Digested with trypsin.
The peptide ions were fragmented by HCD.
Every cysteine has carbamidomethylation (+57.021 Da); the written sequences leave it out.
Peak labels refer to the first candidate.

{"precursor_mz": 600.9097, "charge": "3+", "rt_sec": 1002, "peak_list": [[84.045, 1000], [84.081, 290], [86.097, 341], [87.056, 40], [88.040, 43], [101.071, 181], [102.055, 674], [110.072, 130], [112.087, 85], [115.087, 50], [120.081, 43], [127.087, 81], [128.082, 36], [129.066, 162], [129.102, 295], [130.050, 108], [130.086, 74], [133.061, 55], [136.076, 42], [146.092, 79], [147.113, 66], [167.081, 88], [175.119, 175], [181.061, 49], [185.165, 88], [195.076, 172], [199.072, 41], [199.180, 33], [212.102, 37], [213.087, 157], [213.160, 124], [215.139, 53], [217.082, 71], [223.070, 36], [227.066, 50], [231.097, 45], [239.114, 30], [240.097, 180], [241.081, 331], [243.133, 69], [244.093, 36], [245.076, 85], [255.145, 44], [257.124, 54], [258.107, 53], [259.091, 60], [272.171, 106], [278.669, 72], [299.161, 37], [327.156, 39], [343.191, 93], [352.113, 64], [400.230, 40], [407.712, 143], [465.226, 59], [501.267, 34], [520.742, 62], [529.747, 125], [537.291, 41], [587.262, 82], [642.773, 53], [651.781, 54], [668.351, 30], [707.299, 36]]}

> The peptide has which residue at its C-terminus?
R, arginine.

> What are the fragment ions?
175.12 is y1, 272.17 is y2, 400.23 is y3, 278.67 is y4 2+, 343.19 is y5 2+, 407.71 is y6 2+, 465.23 is y7 2+, 529.75 is y8 2+, 587.26 is y9 2+, 651.78 is y10 2+, 241.08 is b2, 255.15 is y2-NH3, 668.35 is y5-NH3, 520.74 is y8-H2O 2+, 642.77 is y10-H2O 2+, 707.30 is y11-H2O 2+, 223.07 is b2-H2O, 352.11 is b3-H2O, 84.05 is a1, 213.09 is a2, 88.04 is immonium D, 101.07 is immonium Q, 102.06 is immonium E, 112.09 is immonium R-NH3

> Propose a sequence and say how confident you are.
(-17.03)-QEEEEDEDEERQPR [99%]

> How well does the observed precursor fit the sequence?
The error is -0.5 ppm relative to the theoretical m/z of 600.9100.

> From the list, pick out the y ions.
y1, y2, y3, y4, y5, y6, y7, y8, y9 and y10.